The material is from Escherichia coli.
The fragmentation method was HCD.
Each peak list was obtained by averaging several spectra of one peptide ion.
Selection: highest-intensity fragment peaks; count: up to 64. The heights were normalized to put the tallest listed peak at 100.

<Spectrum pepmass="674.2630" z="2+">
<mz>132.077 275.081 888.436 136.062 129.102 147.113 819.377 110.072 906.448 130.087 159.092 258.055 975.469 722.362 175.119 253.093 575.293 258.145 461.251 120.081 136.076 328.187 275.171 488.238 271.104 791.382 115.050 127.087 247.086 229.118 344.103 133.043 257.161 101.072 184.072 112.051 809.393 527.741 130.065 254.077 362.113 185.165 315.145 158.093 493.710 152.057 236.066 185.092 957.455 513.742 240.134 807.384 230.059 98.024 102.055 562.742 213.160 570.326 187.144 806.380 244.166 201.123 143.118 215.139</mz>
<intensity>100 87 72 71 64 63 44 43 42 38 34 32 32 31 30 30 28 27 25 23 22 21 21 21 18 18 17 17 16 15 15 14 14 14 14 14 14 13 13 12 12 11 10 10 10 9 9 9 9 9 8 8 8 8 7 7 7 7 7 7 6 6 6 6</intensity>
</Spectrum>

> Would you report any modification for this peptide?
Yes. Modification(s): carbamidomethylation on C2 and phosphorylation on S3.

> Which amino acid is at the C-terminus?
K, lysine.

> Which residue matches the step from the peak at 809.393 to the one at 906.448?
A residue mass of 97.053, that of proline (P), matches the observed gap of 97.055.

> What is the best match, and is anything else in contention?
NC(+57.02)S(+79.97)PSFNWQK, fairly confident, 95%

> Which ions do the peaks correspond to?
101.072 = imm(Q) | 120.081 = imm(F) | 129.102 = y1-H2O | 130.087 = y1-NH3 | 133.043 = imm(C(cam)) | 147.113 = y1 | 159.092 = imm(W) | 185.092 = internal PS | 247.086 = a2 | 257.161 = y2-H2O | 258.055 = b2-NH3 | 258.145 = y2-NH3 | 275.081 = b2 | 275.171 = y2 | 315.145 = internal WQ | 344.103 = b3-H3PO4 | 461.251 = y3 | 488.238 = y8-H3PO4^2 | 575.293 = y4 | 722.362 = y5 | 791.382 = y6-H2O | 809.393 = y6 | 888.436 = y7-H2O | 906.448 = y7 | 975.469 = y8-H3PO4

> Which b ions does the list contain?
b2.